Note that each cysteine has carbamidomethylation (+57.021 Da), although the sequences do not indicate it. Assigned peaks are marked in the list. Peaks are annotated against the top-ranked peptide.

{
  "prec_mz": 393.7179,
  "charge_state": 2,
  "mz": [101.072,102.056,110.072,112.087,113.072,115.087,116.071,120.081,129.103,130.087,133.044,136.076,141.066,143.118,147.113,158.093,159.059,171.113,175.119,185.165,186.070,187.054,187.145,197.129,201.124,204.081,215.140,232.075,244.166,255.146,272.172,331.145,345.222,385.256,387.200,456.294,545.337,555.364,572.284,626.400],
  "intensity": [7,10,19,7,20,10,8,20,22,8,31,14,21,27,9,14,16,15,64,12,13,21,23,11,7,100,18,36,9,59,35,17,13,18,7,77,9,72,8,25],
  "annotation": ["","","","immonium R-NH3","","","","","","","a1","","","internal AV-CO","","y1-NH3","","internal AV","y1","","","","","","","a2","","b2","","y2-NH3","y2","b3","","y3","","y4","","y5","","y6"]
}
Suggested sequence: CAVAIPR (confident)
Chemical formula: C33H59N11O9S
Precursor mass error: -0.7 ppm
Matched intensity: 64%
Protein: Pyruvate decarboxylase (cfp, P33287)
Protein's organism: Neurospora crassa
Stretches of unproven order: none

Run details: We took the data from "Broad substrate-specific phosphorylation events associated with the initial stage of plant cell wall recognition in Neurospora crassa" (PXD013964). The specimen is from Neurospora crassa. Recorded for this sample: strain: FGSC 2489; genotype: wild type; medium: Vogel's salts, pre-grown on 2% sucrose; treatment: D-xylose; dose: 2 mM; time: 2 minute. Enzyme used for proteolysis: trypsin. MS/MS acquired on Q Exactive.